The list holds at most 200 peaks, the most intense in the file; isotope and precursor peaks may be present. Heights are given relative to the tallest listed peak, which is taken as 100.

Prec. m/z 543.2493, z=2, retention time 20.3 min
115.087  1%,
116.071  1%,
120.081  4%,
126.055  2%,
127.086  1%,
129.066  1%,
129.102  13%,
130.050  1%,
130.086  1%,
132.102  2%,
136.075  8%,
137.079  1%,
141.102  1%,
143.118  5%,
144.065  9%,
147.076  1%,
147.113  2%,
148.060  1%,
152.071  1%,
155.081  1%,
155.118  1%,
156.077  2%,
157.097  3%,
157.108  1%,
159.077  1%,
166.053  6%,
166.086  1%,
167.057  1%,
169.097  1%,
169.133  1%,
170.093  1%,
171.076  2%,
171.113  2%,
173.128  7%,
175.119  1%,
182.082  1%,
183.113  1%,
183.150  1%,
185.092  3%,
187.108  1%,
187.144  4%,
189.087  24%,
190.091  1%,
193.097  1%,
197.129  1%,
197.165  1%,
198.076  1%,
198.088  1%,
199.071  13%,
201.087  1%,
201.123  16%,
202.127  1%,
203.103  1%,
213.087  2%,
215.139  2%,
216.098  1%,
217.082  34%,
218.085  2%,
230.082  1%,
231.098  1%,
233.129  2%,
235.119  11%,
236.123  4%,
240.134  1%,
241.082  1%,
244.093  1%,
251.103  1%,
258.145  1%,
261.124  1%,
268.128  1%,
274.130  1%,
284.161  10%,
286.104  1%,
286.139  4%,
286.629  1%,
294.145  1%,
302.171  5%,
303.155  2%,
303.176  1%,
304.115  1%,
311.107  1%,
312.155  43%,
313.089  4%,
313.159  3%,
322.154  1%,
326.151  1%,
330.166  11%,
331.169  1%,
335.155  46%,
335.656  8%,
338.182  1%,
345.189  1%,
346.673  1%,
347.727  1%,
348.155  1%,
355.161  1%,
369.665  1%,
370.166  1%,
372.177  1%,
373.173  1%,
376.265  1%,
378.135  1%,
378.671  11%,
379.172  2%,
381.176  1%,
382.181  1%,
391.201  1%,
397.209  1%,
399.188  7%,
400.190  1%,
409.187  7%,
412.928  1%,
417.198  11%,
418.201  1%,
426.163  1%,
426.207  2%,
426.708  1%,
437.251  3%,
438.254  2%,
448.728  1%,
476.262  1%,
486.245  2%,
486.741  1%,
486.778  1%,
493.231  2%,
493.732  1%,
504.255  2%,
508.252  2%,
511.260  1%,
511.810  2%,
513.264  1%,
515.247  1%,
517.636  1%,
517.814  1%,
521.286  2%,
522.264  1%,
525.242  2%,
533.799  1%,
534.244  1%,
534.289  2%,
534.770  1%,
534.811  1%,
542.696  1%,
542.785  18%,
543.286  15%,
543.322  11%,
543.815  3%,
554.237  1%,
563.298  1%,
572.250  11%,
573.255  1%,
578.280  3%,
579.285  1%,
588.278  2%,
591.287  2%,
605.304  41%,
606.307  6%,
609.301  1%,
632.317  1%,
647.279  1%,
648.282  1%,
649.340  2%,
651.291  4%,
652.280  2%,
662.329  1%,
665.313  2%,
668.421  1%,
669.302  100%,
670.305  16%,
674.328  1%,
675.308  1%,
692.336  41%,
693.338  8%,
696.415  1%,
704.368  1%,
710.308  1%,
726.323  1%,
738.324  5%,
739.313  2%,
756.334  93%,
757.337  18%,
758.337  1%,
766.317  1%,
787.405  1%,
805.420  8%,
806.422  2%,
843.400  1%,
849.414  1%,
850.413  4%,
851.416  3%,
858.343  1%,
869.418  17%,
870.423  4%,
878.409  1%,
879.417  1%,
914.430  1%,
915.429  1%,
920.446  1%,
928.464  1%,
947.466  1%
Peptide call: DTISPYSRM[Oxidation]
Match probability: 99%
Calculated monoisotopic mass: 1084.4859 Da
Precursor mass error: -1.7 ppm
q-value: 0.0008
Source protein: Sphingolipid delta(4)-desaturase DES1 (DEGS1, O15121)
Location: 304-312
Observed mass: 1084.484 Da
Annotation:
- 166.05: y1
- 322.15: y2
- 409.19: y3
- 572.25: y4
- 286.63: y4(2+)
- 669.30: y5
- 335.16: y5(2+)
- 756.33: y6
- 378.67: y6(2+)
- 869.42: y7
- 217.08: b2
- 330.17: b3
- 417.20: b4
- 920.45: b8
- 345.19: y3-CH4SO
- 508.25: y4-CH4SO
- 554.24: y4-H2O
- 605.30: y5-CH4SO
- 651.29: y5-H2O
- 652.28: y5-NH3
- 303.16: y5-CH4SO(2+)
- 326.15: y5-H2O(2+)
- 692.34: y6-CH4SO
- 738.32: y6-H2O
- 739.31: y6-NH3
- 346.67: y6-CH4SO(2+)
- 369.67: y6-H2O(2+)
- 805.42: y7-CH4SO
- 426.21: y7-H2O(2+)
- 199.07: b2-H2O
- 312.16: b3-H2O
- 399.19: b4-H2O
- 189.09: a2
- 302.17: a3
- 534.24: prec-H2O(2+)
- 157.10: int(SP-CO)
- 173.13: int(IS-CO)
- 183.11: int(IS-H2O)
- 185.09: int(SP)
- 187.14: int(TI-CO)
- 197.13: int(TI-H2O)
- 201.12: int(IS)
- 215.14: int(TI)
- 233.13: int(PY-CO)
- 251.10: int(YS)
- 261.12: int(PY)
- 348.16: int(SPY)
- 504.26: int(PYSR)
- 136.08: Y immonium
- 137.08: Y immonium isotope
- 167.06: y1 isotope
- 190.09: a2 isotope
- 202.13: int(IS) isotope
- 218.09: b2 isotope
- 303.18: a3 isotope
- 313.16: b3-H2O isotope
- 331.17: b3 isotope
- 335.66: y5(2+) isotope
- 370.17: y6-H2O(2+) isotope
- 379.17: y6(2+) isotope
- 400.19: b4-H2O isotope
- 418.20: b4 isotope
- 426.71: y7-H2O(2+) isotope
- 573.26: y4 isotope
- 606.31: y5-CH4SO isotope
- 670.31: y5 isotope
- 693.34: y6-CH4SO isotope
- 757.34: y6 isotope
- 758.34: y6 2nd isotope
- 806.42: y7-CH4SO isotope
- 870.42: y7 isotope

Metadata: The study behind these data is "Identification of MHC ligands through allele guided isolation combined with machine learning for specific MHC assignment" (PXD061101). The specimen is from Homo sapiens. Recorded for this sample: strain: LP-1; material: cell line MHC class I immunopeptides; extract: 35% acetonitrile C18 elution. Take into account that no protease digestion was applied to these peptides. MS/MS on Q Exactive, fragmentation by HCD.